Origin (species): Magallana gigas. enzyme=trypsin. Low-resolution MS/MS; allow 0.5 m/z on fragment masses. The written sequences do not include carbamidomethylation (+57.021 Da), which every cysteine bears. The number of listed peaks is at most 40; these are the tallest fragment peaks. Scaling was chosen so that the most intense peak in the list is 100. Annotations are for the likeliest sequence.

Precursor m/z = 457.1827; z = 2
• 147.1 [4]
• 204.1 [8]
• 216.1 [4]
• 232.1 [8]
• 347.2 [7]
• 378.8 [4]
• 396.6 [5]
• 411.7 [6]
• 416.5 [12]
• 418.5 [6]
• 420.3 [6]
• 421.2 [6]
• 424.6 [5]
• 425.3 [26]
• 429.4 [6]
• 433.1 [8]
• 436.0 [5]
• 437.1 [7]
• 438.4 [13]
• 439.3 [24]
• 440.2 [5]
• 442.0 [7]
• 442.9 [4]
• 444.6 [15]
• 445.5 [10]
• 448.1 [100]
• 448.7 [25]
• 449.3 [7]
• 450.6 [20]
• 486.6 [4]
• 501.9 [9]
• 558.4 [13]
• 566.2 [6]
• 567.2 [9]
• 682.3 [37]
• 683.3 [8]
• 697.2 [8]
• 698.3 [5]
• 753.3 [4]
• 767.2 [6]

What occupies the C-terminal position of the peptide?
Lysine (K)

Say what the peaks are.
147.1 -> y(1) | 420.3 -> y(3) | 567.2 -> y(4) | 682.3 -> y(5) | 753.3 -> y(6) | 232.1 -> b(2) | 347.2 -> b(3) | 767.2 -> b(6) | 204.1 -> a(2) | 448.1 -> p-H2O^2+ | 683.3 -> y(5) isotope

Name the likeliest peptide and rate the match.
CADM(ox)CLK
Posterior probability: 99%